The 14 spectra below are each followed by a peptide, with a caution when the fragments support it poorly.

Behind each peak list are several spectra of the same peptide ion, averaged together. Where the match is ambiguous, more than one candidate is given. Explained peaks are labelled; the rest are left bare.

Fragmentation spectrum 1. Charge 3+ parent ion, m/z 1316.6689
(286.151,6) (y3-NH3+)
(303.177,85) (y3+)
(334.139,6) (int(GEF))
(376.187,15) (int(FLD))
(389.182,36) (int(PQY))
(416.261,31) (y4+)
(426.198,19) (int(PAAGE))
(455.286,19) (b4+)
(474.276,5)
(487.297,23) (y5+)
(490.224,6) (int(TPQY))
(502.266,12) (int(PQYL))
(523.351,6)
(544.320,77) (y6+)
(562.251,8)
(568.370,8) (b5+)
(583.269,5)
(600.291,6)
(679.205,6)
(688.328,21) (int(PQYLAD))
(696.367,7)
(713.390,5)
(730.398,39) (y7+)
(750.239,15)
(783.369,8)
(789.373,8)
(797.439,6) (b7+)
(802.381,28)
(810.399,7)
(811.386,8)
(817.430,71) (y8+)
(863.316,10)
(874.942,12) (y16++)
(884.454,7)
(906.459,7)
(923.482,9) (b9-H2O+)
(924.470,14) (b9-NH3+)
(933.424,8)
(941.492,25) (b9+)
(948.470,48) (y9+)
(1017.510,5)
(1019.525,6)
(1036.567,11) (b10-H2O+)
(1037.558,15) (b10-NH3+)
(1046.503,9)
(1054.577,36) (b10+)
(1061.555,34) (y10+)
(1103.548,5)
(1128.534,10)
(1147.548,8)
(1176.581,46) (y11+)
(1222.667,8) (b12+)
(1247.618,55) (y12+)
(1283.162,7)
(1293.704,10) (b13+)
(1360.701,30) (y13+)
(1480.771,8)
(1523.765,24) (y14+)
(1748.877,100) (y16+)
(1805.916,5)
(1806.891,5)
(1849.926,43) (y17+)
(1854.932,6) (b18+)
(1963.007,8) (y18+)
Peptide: LLLDINDSGLPAAGEFLDMITPQYLADLMSWGAIGAR
Chance of being right: 0.99

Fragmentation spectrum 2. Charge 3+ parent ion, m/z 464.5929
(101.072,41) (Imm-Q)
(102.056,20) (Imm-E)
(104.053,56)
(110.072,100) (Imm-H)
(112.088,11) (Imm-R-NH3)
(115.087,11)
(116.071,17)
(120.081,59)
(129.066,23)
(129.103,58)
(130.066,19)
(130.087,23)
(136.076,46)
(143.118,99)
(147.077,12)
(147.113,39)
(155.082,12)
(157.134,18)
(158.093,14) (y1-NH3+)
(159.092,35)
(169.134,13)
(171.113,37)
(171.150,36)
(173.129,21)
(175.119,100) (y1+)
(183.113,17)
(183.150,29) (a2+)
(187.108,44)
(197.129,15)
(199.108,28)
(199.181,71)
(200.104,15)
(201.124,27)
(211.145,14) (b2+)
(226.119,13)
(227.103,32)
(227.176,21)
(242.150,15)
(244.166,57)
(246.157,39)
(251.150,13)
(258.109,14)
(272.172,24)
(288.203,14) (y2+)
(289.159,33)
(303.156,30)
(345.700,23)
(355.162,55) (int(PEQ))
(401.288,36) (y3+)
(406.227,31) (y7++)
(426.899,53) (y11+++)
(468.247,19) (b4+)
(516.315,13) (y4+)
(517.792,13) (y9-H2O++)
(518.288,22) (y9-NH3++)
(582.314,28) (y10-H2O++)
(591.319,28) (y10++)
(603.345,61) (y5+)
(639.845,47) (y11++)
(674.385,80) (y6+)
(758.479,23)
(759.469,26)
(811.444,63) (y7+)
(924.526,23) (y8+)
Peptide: LPEQLHASDLLR
Chance of being right: 0.99

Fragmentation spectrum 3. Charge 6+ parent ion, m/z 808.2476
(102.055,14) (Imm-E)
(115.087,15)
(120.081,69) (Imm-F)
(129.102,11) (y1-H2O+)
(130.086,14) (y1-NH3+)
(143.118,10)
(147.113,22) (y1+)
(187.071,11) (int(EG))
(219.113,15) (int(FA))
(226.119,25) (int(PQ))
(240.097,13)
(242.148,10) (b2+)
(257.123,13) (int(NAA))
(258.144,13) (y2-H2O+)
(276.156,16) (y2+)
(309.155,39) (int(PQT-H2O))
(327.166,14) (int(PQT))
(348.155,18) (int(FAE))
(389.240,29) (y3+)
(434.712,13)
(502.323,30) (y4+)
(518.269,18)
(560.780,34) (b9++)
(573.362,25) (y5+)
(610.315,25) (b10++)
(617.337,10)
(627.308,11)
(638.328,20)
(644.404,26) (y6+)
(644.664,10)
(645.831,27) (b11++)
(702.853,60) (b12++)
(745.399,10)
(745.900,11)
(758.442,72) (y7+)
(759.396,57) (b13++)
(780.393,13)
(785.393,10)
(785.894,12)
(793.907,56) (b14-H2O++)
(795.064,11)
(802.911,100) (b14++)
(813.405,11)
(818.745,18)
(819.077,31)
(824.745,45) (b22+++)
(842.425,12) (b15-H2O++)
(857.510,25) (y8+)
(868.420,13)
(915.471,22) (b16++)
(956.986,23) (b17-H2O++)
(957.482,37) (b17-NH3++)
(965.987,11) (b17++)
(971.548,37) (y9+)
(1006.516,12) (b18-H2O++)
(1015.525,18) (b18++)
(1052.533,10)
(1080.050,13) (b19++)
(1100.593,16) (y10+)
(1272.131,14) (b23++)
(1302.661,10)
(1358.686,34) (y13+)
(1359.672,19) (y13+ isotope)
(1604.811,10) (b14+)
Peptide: LQEHFTVHQVANLSPQTVEQNAAIFAEAEGLLGSNENVNAALLEK
Chance of being right: 0.99

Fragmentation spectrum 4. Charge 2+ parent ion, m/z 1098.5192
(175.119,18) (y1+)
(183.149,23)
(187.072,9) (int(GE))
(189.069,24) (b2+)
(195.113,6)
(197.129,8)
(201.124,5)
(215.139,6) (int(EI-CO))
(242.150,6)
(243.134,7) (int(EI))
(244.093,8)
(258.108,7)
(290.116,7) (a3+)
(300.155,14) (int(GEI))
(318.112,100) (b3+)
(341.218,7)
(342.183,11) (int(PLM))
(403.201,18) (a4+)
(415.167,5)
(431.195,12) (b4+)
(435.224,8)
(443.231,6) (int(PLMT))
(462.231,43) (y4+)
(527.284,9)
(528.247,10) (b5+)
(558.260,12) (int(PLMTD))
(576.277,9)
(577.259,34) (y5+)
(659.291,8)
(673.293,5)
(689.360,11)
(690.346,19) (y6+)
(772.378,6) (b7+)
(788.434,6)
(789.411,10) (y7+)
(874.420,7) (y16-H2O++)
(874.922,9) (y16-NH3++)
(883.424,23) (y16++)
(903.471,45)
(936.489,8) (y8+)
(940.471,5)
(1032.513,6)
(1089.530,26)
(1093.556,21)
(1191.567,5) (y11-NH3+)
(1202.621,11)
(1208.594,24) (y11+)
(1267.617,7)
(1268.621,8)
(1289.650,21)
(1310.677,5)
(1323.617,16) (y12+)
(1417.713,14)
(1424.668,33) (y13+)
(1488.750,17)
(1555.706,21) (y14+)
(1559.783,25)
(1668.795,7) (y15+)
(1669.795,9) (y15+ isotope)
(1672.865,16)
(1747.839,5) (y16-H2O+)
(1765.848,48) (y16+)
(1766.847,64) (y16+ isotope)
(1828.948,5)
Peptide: MGEIPLMTDNGTFVIN[+0.9840]GTER
Chance of being right: 0.95

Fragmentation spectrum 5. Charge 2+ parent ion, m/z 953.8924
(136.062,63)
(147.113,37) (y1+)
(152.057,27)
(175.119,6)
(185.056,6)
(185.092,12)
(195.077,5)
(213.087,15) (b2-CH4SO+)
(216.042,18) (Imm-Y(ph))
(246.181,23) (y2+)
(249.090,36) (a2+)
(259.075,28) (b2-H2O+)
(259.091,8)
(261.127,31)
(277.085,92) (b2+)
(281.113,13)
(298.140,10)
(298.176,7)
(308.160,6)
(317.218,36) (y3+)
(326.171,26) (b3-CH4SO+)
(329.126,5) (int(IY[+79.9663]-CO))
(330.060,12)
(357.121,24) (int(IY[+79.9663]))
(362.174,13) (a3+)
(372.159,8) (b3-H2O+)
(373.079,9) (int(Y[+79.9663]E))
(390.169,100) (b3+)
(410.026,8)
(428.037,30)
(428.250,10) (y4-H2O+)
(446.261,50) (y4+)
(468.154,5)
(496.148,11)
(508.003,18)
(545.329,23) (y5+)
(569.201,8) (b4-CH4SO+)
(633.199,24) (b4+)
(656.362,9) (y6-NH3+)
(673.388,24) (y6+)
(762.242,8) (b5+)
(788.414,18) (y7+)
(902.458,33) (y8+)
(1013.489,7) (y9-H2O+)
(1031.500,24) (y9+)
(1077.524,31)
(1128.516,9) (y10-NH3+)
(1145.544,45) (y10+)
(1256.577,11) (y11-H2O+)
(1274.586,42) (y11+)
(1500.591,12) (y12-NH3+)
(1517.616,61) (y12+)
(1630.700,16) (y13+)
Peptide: M[+15.9949]EIY[+79.9663]ENENDQVEAVK
Chance of being right: 0.99

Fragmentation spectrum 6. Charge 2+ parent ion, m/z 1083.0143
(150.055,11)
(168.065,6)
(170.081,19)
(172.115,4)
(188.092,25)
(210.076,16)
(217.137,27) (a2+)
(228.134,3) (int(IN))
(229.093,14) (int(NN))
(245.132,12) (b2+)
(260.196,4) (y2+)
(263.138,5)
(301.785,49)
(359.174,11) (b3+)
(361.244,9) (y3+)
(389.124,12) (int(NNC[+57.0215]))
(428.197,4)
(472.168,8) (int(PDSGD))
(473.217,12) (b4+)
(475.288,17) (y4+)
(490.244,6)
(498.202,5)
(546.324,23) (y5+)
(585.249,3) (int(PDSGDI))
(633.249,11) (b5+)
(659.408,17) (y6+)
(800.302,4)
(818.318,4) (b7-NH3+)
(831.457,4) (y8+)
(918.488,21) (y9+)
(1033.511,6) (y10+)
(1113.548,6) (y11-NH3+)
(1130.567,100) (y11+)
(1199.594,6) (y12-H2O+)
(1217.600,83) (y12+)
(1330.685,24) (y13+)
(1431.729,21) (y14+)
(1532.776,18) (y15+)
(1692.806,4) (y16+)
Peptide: MINNC[+57.0215]TTLSPDSGDIANTLK
Chance of being right: 0.99

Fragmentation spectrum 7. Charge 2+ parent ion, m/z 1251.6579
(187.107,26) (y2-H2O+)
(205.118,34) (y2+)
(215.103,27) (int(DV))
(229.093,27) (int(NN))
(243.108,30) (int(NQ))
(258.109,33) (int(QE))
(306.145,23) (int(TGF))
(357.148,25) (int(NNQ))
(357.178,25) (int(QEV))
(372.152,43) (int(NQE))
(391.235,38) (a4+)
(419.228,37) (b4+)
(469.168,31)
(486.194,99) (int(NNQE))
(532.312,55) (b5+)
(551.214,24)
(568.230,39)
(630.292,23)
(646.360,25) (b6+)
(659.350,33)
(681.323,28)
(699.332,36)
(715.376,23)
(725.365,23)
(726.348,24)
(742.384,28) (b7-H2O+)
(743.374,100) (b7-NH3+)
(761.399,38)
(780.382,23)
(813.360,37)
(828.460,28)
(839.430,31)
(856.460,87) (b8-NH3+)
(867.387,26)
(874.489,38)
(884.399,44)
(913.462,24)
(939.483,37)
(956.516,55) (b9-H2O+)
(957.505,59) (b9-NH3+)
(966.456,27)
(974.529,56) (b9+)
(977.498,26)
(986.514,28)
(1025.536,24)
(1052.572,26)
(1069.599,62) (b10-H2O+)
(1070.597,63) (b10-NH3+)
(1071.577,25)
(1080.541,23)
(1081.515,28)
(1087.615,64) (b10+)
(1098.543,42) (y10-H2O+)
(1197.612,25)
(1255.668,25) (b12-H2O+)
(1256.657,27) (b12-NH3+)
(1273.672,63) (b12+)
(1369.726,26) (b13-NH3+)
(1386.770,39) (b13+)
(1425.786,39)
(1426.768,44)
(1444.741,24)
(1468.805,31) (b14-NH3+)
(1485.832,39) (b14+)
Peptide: LTGFLNNITLGELVNNQEVLDVS
Chance of being right: 0.90

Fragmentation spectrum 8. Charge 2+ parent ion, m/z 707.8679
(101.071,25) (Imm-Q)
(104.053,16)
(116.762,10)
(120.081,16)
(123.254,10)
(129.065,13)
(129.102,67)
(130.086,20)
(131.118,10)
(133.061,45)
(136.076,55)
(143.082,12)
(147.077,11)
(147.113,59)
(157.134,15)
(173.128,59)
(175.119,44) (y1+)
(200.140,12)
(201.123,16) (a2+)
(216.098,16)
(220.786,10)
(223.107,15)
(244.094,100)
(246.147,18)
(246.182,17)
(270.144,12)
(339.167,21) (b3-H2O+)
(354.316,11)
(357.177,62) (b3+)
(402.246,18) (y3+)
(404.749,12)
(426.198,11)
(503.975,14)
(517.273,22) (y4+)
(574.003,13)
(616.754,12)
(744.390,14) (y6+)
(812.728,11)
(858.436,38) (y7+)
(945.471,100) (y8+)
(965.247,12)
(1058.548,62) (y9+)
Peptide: LN[+0.9840]QLSNQVDNLR
Chance of being right: 0.99

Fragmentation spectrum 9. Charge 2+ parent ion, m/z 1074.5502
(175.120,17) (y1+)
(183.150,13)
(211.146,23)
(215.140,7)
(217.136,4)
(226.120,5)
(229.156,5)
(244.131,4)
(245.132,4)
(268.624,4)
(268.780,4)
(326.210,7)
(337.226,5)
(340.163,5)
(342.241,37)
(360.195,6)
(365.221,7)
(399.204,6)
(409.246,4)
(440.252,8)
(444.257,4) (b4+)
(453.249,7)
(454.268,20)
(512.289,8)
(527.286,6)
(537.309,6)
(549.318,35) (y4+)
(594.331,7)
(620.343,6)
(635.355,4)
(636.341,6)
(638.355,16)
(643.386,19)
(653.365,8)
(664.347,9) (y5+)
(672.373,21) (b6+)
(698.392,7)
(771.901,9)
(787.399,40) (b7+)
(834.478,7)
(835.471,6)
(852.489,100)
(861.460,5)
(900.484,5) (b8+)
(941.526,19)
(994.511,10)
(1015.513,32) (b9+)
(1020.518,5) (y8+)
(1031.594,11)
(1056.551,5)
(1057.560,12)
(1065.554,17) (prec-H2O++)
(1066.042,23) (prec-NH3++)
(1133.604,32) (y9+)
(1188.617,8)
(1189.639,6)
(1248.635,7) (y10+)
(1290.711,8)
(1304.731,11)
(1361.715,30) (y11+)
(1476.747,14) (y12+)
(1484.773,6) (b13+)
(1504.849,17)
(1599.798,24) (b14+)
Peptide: LSSRIDDIDLNLEDFVQR
Chance of being right: 0.99

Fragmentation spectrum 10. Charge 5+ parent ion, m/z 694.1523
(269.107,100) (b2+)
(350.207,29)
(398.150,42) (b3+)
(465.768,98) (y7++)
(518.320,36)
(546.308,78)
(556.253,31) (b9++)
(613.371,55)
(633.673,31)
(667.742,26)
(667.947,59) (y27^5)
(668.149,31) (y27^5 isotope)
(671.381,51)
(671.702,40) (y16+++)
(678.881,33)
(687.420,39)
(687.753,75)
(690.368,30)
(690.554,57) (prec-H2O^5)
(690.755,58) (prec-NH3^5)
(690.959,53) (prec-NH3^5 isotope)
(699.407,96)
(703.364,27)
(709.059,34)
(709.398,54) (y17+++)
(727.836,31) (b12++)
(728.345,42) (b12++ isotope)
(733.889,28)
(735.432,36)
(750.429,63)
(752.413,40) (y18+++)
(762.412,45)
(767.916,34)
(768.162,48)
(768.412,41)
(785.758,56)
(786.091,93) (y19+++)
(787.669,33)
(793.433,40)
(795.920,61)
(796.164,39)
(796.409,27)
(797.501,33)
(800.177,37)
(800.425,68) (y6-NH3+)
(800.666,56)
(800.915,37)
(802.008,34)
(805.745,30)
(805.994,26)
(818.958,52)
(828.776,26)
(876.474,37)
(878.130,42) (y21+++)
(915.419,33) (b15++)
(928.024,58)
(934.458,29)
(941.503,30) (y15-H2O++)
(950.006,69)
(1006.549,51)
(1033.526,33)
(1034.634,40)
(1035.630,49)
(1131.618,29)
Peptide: MHEHATKFETEIIFDHIN[+0.9840]KVDLQNRPFR
Chance of being right: 0.80
Next best: MHEHATKFETEIIFDHINKVDLQN[+0.9840]RPFR (prob. 0.10)
Localization is not certain.

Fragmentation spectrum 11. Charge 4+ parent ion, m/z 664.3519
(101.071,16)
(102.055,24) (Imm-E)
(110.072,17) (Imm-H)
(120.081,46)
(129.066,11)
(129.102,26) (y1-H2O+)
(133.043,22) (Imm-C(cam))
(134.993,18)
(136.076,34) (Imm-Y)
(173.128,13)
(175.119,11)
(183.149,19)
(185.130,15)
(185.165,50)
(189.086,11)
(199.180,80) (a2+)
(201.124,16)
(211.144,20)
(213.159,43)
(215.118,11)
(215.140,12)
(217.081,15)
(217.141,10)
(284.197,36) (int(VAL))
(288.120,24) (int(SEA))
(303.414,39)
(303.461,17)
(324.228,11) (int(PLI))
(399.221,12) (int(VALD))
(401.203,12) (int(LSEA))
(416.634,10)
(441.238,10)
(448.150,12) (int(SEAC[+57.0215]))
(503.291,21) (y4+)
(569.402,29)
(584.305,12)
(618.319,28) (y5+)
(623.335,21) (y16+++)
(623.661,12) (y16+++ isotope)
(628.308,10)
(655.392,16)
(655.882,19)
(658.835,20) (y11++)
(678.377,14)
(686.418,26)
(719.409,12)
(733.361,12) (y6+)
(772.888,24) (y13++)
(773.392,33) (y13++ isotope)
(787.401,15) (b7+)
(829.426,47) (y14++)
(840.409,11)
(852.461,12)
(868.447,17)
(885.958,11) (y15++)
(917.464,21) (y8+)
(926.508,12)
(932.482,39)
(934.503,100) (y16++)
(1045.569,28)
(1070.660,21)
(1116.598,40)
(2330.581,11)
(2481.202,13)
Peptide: LLLSEAC[+57.0215]PLILDYHVALDN[+0.9840]AREK
Chance of being right: 0.90

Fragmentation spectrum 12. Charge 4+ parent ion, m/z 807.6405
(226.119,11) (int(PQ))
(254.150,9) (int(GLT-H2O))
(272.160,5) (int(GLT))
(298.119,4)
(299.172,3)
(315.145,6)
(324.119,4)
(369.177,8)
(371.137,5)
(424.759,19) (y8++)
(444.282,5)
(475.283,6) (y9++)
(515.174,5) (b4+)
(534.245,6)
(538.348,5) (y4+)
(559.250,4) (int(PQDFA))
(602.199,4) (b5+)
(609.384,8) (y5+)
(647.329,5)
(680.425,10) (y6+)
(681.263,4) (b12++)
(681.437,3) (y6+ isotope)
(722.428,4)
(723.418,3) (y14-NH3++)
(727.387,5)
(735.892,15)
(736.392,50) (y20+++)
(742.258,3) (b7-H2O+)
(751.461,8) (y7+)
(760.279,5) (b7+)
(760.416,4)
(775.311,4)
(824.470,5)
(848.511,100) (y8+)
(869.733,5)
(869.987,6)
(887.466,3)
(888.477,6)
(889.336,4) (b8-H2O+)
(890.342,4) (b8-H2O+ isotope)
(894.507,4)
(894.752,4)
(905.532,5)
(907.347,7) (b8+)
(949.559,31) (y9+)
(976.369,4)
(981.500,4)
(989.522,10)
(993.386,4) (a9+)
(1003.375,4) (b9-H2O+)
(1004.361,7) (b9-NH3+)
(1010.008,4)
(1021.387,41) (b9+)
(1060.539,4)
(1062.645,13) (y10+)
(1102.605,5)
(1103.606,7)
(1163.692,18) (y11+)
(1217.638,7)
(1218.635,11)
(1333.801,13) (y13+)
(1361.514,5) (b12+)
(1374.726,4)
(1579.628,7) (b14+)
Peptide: MDMHSGTFNPQDFAWQ[+0.9840]GLTLTPAAAIHIR
Chance of being right: 0.55
Next best: MDMHSGTFN[+0.9840]PQDFAWQGLTLTPAAAIHIR (prob. 0.40)
Localization is not certain.

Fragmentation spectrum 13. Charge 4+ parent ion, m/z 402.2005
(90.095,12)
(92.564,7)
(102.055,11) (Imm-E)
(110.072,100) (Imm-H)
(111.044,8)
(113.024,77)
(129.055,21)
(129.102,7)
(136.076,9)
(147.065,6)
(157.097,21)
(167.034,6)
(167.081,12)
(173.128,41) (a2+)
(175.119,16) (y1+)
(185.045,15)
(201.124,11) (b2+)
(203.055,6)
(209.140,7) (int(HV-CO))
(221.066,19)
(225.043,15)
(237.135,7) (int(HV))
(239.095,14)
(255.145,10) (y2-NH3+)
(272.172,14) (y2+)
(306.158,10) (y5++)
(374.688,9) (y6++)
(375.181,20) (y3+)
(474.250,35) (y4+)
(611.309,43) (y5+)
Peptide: LSPSLGESSHHVCPR
Chance of being right: 0.99

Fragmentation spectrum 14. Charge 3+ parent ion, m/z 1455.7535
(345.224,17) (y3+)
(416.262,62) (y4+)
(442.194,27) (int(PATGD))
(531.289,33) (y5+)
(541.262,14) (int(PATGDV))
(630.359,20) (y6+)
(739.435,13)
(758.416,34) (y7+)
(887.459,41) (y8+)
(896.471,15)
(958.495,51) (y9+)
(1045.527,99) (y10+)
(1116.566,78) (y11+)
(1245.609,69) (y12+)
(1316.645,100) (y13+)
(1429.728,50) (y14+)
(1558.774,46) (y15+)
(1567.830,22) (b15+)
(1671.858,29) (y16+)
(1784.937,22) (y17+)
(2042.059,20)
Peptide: LLINGELVSGEGEKQPVYNPATGDVLLEIAEASAEQVDAAVR
Chance of being right: 0.90

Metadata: The sample was taken from Escherichia coli. Fragmentation by HCD.